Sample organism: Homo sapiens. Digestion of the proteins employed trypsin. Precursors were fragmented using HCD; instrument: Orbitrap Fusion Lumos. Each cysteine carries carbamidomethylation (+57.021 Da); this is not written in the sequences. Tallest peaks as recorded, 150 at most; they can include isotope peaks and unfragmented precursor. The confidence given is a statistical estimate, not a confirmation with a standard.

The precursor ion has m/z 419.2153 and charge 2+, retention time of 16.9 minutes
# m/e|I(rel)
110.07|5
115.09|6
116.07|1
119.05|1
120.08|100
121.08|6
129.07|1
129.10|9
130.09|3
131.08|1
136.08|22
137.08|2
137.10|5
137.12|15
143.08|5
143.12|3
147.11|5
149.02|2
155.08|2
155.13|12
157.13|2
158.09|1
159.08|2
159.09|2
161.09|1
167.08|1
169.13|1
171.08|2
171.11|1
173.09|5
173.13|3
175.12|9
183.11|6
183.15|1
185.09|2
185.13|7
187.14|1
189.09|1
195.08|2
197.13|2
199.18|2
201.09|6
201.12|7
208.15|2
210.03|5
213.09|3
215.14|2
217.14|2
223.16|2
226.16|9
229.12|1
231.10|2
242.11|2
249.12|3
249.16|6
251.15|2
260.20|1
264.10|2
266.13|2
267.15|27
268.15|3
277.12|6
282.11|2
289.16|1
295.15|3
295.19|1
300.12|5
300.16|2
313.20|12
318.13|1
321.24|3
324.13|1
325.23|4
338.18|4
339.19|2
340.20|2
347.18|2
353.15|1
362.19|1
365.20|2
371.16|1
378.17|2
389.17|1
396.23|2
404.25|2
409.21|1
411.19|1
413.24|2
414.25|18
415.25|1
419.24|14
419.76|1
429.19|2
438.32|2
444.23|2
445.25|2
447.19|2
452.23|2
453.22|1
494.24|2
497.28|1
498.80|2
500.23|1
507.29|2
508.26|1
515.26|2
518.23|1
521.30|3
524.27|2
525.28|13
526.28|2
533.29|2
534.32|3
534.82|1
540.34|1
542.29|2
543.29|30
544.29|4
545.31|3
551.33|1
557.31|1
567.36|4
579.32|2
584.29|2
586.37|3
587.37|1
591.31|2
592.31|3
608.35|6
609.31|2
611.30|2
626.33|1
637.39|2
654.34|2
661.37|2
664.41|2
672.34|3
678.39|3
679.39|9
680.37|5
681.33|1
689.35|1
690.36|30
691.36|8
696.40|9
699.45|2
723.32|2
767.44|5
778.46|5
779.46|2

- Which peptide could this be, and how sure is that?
  FFETSAK(+8)
P(correct): 99%

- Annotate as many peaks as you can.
  120.08 -> F immonium | 121.08 -> F immonium isotope | 131.08 -> int. SA-28 | 137.12 -> y1-18 | 155.13 -> y1 | 159.08 -> int. SA | 161.09 -> int. TS-28 | 171.08 -> int. TS-18 | 189.09 -> int. TS | 208.15 -> y2-18 | 213.09 -> int. ET-18 | 226.16 -> y2 | 231.10 -> int. ET | 249.12 -> int. FE-28 | 267.15 -> a2 | 268.15 -> a2 isotope | 277.12 -> int. FE | 295.15 -> b2 | 295.19 -> y3-18 | 300.12 -> int. ETS-18 | 313.20 -> y3 | 318.13 -> int. ETS | 378.17 -> int. FET | 389.17 -> int. ETSA | 396.23 -> y4-18 | 414.25 -> y4 | 415.25 -> y4 isotope | 525.28 -> y5-18 | 526.28 -> y5-18 isotope | 543.29 -> y5 | 544.29 -> y5 isotope | 672.34 -> y6-18 | 690.36 -> y6 | 691.36 -> y6 isotope

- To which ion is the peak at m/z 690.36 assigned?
  m/z 690.36 is y6: the last 6 residues (FETSAK), charge 1+.